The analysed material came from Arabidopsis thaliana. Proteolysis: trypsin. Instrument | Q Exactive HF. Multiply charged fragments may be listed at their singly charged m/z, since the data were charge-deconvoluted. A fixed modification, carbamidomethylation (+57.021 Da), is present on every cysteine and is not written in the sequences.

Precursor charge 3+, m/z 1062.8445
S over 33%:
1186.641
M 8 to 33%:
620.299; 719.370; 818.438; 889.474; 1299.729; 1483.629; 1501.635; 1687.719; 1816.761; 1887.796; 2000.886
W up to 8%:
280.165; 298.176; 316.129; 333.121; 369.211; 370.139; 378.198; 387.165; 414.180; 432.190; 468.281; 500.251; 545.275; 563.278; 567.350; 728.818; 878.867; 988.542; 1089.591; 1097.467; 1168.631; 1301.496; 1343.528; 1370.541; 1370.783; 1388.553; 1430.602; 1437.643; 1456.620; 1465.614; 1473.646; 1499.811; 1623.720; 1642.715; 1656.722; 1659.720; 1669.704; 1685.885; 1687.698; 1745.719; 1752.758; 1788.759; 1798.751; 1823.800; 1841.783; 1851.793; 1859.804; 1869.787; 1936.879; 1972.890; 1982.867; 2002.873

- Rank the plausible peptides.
  ACTVLGDHGGEGM[Oxidation]SLWEALPTVAVVGGQSSGK
Conf.: confident, 99%

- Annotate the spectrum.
  int PTV-H2O = 280.165, int PTV = 298.176, int WE = 316.129, b3+ = 333.121, int PTVA = 369.211, y4+ = 378.198, int WEA = 387.165, b4-H2O+ = 414.180, b4+ = 432.190, int PTVAV = 468.281, int LWEA = 500.251, b5+ = 545.275, y6+ = 563.278, int PTVAVV = 567.350, y7+ = 620.299, y8+ = 719.370, y9+ = 818.438, y10+ = 889.474, y11+ = 988.542, y12+ = 1089.591, b11+ = 1097.467, y13-H2O+ = 1168.631, y13+ = 1186.641, y14+ = 1299.729, b14-H2O+ = 1370.541, b14+ = 1388.553, b15-CH4SO+ = 1437.643, a15+ = 1473.646, b15-H2O+ = 1483.629, y16+ = 1499.811, b15+ = 1501.635, b16-CH4SO+ = 1623.720, a16+ = 1659.720, b16-H2O+ = 1669.704, y17+ = 1685.885, b16+ = 1687.719, b17-CH4SO+ = 1752.758, a17+ = 1788.759, b17-H2O+ = 1798.751, b17+ = 1816.761, b18-CH4SO+ = 1823.800, a18+ = 1859.804, b18-H2O+ = 1869.787, b18+ = 1887.796, b19-CH4SO+ = 1936.879, a19+ = 1972.890, b19-H2O+ = 1982.867, b19+ = 2000.886

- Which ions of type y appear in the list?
  y4, y6, y7, y8, y9, y10, y11, y12, y13, y14, y16 and y17.

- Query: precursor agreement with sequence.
  Calculation gives m/z 1062.8447, hence an error of -0.2 ppm.